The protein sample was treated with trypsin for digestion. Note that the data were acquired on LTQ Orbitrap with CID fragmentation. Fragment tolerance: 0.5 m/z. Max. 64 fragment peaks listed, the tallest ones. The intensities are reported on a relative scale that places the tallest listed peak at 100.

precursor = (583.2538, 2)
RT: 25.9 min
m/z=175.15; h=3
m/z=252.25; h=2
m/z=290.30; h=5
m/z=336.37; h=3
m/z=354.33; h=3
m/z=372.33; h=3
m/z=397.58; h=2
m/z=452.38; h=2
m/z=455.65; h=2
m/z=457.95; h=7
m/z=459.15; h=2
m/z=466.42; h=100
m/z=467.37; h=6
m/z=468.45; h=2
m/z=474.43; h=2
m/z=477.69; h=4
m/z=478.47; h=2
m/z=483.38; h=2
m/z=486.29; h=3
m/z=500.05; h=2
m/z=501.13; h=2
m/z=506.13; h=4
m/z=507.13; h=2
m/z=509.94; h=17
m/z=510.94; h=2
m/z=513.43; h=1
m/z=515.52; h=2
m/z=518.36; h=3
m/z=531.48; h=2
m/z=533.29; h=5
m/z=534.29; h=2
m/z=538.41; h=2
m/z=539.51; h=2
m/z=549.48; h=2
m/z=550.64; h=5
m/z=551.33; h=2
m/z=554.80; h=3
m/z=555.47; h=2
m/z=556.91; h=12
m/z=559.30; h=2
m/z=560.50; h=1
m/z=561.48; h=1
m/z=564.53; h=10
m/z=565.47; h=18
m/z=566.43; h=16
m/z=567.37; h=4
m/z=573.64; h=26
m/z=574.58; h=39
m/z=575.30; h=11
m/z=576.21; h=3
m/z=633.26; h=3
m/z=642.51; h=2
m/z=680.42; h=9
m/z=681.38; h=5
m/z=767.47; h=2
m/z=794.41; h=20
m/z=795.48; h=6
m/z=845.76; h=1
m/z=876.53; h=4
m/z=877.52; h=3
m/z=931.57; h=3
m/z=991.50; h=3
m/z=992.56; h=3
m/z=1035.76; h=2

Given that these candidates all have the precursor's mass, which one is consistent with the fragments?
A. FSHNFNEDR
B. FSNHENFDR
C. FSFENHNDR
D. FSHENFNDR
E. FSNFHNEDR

It is A, FSHNFNEDR. The b and y ions that match come to 14 for A, 10 for B, 8 for C, 12 for D and 9 for E.

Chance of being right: 99%
Ion assignments:
  175.15 y1
  290.30 y2
  533.29 y4
  680.42 y5
  794.41 y6
  931.57 y7
  466.42 y7++
  509.94 y8++
  372.33 b3
  486.29 b4
  633.26 b5
  876.53 b7
  991.50 b8
  354.33 b3-H2O
  574.58 p-H2O++
  534.29 y4 M+1
  681.38 y5 M+1
  795.48 y6 M+1
  877.52 b7 M+1